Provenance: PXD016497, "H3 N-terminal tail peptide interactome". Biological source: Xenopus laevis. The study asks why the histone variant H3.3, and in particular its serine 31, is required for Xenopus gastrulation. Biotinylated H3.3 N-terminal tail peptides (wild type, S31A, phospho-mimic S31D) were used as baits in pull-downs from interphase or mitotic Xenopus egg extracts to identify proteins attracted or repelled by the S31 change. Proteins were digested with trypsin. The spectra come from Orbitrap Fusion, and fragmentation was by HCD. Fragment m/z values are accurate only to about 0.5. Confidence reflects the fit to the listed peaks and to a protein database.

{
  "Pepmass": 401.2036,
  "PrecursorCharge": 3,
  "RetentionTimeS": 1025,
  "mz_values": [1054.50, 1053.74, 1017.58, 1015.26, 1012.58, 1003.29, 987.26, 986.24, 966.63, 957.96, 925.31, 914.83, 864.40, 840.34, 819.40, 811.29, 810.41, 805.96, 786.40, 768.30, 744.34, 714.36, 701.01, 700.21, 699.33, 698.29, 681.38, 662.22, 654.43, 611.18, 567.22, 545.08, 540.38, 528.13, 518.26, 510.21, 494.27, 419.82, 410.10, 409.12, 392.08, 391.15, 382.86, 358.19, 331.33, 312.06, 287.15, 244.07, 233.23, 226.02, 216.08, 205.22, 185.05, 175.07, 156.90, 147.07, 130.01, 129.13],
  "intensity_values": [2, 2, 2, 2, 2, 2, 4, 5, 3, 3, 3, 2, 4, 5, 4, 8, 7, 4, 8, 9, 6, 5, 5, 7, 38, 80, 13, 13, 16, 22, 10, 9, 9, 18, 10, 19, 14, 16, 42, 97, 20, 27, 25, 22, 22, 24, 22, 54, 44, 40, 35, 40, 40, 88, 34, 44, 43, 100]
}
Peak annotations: 175.07 -> y1 | 205.22 -> y3++ | 216.08 -> a2 | 226.02 -> b2-H2O | 244.07 -> b2 | 287.15 -> b5-H2O++ | 312.06 -> y2 | 391.15 -> b3 or y3-H2O | 409.12 -> y3 | 510.21 -> y4 | 611.18 -> y5 | 698.29 -> y6 | 699.33 -> y6 M+1 | 811.29 -> y7
ID: NEFISTTPHR
Certainty: confident
Modifications: none | Calculated mass: 1200.5887 Da | Precursor mass error: +0.2 ppm | Backbone bonds with an ion: 8 of 9 | Precursor neutral mass: 1200.589 Da